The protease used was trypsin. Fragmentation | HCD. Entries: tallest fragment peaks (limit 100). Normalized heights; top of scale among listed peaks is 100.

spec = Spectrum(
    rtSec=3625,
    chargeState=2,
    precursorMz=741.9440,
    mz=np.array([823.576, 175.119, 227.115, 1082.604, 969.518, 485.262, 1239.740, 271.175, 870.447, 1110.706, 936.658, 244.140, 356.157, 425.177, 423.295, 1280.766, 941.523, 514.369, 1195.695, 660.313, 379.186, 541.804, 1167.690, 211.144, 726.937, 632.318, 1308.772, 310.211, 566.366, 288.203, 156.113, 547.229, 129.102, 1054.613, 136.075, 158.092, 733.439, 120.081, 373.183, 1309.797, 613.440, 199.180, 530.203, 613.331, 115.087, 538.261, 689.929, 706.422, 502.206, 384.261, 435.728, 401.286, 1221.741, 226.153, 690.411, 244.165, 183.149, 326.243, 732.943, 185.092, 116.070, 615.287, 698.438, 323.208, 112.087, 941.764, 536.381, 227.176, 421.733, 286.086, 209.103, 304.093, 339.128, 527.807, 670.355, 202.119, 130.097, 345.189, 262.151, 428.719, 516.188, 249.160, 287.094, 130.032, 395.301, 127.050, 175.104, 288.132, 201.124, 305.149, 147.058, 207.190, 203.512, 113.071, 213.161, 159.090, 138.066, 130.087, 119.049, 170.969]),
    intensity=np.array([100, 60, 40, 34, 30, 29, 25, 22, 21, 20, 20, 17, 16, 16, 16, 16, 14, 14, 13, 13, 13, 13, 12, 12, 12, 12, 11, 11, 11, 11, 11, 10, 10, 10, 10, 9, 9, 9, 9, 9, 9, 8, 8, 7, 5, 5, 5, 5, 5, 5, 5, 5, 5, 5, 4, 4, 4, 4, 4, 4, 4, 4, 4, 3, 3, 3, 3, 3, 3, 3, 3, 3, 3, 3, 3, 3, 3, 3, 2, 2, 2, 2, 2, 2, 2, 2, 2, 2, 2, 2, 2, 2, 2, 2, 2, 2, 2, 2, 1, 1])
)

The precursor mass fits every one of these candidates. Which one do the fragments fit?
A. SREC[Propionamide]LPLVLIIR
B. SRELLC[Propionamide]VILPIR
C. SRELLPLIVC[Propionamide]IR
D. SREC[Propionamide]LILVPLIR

Which one? A, SREC[Propionamide]LPLVLIIR. A count of matched b and y ions gives 22 for A, 9 for B, 9 for C and 16 for D.

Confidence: 90%
Annotation: imm(R-NH3) at 112.087, y1-NH3 at 158.092, y1 at 175.119, int(LP-CO) at 183.149, int(LI-CO) at 199.180, int(LP) at 211.144, int(LV) at 213.161, b2-NH3 at 227.115, int(LI) at 227.176, b2 at 244.140, y2-NH3 at 271.175, y2 at 288.203, int(PLV) at 310.211, int(LVL) at 326.243, a3 at 345.189, b3-NH3 at 356.157, b3 at 373.183, b6++ at 379.186, y3-NH3 at 384.261, y3 at 401.286, int(LPLV) at 423.295, b7++ at 435.728, b8++ at 485.262, y4 at 514.369, b4-NH3 at 530.203, int(PLVLI) at 536.381, b9++ at 541.804, b4 at 547.229, y5 at 613.440, a5 at 632.318, b5 at 660.313, p-H2O++ at 732.943, y7 at 823.576, b7 at 870.447, y8 at 936.658, a8 at 941.523, b8 at 969.518, a9 at 1054.613, b9 at 1082.604, y9 at 1110.706, a10 at 1167.690, b10 at 1195.695, y10-H2O at 1221.741, y10 at 1239.740, b11 at 1308.772